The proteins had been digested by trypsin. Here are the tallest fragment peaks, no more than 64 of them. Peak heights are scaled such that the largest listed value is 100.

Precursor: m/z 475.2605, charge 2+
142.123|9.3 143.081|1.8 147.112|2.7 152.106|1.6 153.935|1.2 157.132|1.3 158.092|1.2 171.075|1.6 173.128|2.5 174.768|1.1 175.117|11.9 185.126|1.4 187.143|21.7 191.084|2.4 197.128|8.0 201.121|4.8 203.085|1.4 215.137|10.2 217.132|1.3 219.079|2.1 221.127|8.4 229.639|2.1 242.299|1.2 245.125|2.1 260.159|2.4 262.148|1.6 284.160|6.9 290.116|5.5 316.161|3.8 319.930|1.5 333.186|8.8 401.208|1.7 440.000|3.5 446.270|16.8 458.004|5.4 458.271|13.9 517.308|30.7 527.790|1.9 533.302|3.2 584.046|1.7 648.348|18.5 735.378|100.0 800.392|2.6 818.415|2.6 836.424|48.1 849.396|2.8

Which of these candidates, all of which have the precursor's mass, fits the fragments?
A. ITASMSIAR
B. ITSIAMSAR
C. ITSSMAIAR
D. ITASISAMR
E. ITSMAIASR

E (ITSMAIASR).

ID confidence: almost certain
Peak identities: int(AI-CO) (157.13), y1-NH3 (158.09), y1 (175.12), int(AI) (185.13), a2 (187.14), int(SM-CO) (191.08), b2-H2O (197.13), int(MA) (203.09), b2 (215.14), int(SM) (219.08), y2-NH3 (245.13), y2 (262.15), b3-H2O (284.16), int(SMA) (290.12), y3-NH3 (316.16), y3 (333.19), y4 (446.27), y5 (517.31), y6 (648.35), y7 (735.38), y8-H2O (818.42), y8 (836.42)